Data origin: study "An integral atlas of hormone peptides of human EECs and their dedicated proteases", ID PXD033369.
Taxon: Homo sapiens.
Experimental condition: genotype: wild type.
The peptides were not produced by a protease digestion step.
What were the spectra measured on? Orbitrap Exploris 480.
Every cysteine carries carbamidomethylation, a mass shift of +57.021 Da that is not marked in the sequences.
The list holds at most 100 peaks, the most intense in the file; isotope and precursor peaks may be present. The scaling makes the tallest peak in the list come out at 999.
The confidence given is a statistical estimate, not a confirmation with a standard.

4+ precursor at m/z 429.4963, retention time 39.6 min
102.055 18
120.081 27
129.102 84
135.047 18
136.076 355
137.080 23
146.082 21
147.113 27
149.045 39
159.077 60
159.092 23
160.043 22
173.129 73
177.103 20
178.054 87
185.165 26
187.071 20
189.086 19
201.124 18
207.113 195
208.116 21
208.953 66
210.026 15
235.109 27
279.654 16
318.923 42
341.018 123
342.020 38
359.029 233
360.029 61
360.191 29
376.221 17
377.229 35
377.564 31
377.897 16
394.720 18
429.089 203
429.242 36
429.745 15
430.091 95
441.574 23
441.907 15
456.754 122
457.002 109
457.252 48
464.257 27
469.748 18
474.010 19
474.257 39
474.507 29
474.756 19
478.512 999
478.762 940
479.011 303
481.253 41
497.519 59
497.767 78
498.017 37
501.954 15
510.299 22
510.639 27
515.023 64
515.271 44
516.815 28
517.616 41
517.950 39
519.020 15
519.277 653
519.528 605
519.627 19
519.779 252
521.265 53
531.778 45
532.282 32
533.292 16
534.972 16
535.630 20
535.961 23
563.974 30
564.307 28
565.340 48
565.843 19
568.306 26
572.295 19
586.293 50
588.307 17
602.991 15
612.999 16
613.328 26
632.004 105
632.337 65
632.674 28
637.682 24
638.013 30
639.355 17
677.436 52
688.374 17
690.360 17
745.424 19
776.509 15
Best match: DAVRGSPAANVGVKVFK, 0.90
Elemental formula: C76H127N23O22; Theoretical neutral mass: 1713.9526 Da; Precursor error: +2.0 ppm; Intensity explained: 8%; Backbone bonds with an ion: 7 of 16; Protein's organism: Bos taurus; Measured neutral mass: 1713.956 Da; Order not shown by the fragments: D1-A2, V3-S6, A8-N10, G12-K14, V15-F16
Fragment ions: y1 +K (147.113) | y6 (677.436) | y7 +V (776.509) | y10++ +AAN (516.815) | y11++ +P (565.340) | y11+++ (377.229) | y15+++ (510.299) | b2 +DA (187.071) | b6 (586.293) | b14+++ (441.574) | y1-H2O (129.102) | y3-NH3 (376.221) | b5-H2O (481.253) | a2 (159.077) | Imm-F (120.081) | y11+++ isotope (377.564) | y11+++ 2nd isotope (377.897) | b14+++ isotope (441.907) | y15+++ isotope (510.639) | y11++ isotope (565.843)